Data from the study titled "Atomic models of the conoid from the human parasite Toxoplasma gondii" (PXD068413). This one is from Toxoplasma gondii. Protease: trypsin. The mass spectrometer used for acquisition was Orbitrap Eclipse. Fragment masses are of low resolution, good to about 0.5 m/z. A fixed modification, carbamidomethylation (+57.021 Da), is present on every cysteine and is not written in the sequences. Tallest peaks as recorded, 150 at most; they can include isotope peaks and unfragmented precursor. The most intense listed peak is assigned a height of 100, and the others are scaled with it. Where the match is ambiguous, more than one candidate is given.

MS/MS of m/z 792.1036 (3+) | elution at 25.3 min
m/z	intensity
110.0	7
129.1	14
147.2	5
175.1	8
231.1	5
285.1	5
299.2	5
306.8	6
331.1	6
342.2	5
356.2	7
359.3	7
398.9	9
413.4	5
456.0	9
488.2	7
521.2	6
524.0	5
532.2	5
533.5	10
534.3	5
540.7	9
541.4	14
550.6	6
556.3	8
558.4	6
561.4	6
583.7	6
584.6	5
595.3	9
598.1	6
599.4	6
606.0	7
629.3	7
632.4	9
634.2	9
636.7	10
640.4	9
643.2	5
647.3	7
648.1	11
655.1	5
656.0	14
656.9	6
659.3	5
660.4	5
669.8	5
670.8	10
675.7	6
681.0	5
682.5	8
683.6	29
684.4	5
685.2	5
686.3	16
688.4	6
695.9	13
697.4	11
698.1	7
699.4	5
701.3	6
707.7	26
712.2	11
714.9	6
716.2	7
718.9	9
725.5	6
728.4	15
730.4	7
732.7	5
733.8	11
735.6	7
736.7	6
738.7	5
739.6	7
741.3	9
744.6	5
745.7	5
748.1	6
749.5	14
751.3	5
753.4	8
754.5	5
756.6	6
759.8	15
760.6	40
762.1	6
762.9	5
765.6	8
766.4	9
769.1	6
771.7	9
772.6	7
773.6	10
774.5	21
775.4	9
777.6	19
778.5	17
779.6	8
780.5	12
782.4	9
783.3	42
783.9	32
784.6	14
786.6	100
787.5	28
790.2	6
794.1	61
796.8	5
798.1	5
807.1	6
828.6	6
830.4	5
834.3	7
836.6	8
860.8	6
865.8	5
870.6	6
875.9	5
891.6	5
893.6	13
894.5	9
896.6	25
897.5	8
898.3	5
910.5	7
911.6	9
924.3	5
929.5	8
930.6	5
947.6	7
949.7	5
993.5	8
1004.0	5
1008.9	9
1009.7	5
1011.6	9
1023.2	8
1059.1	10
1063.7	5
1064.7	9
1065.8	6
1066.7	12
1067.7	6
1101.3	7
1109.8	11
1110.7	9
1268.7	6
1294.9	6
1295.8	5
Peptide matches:
1. KLANRPLAAETEAVGGPSPRPSR [90%]
PTMs: none
Molecular formula: C101H172N34O32
Precursor mass error: +0.5 ppm
Explained intensity: 12%
Source protein: Uncharacterized protein (TGRH88_037870, A0A7J6K7G2)
Protein positions: 418-440
Species: Toxoplasma gondii
Precursor neutral mass: 2373.289 Da
Stretches of unproven order: L2-R5, P6-E10, T11-E12, P17-R20, P21-S22
Peak identities: 175.1 (y1); 359.3 (y3); 398.9 (y7^2+); 456.0 (y9^2+ or b13^3+); 540.7 (y11^2+); 595.3 (y5-17); 648.1 (b12^2+); 656.0 (y13^2+); 683.6 (b13^2+); 749.5 (y22^3+); 896.6 (y18^2+); 910.5 (y9); 1008.9 (b20^2+); 1064.7 (b10); 1065.8 (b10 iso1)